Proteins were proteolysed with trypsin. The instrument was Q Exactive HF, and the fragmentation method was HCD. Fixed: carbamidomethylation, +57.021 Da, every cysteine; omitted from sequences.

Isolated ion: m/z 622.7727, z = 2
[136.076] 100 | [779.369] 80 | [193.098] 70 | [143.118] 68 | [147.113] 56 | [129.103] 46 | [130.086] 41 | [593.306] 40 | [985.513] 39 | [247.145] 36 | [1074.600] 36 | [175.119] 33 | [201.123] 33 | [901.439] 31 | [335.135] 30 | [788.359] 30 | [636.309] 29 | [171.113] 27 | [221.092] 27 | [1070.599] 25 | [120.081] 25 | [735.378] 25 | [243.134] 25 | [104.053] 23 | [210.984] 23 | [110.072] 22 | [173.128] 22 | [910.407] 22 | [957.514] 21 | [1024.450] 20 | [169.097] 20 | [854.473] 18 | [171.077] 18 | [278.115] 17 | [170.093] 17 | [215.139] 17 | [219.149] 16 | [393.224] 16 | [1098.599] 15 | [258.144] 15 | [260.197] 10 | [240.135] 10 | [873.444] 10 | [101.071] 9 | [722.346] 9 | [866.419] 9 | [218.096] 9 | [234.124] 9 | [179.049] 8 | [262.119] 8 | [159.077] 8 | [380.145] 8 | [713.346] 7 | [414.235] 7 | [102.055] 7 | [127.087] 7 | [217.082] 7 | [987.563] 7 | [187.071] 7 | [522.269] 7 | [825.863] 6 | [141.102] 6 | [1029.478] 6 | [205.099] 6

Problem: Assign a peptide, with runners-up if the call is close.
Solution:
#1 GYNMGEAEFAR [0.99]

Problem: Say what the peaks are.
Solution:
102.06	imm E
104.05	imm M
120.08	imm F
136.08	imm Y
175.12	y1
193.10	a2
221.09	b2
335.14	b3
393.22	y3
522.27	y4
593.31	y5
722.35	y6
779.37	y7
910.41	y8
1024.45	y9

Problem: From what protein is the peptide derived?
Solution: Isoform 2 of Alpha-actinin-1 (ACTN1, P12814-2), residues 779 to 789; the same sequence is also encoded elsewhere (other genes: 2).

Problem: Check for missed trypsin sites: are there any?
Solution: Missed sites: 0.

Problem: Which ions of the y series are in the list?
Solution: y1, y3, y4, y5, y6, y7, y8 and y9.

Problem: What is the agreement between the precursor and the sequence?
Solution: Referenced to the computed m/z of 622.7719, the error is +1.3 ppm.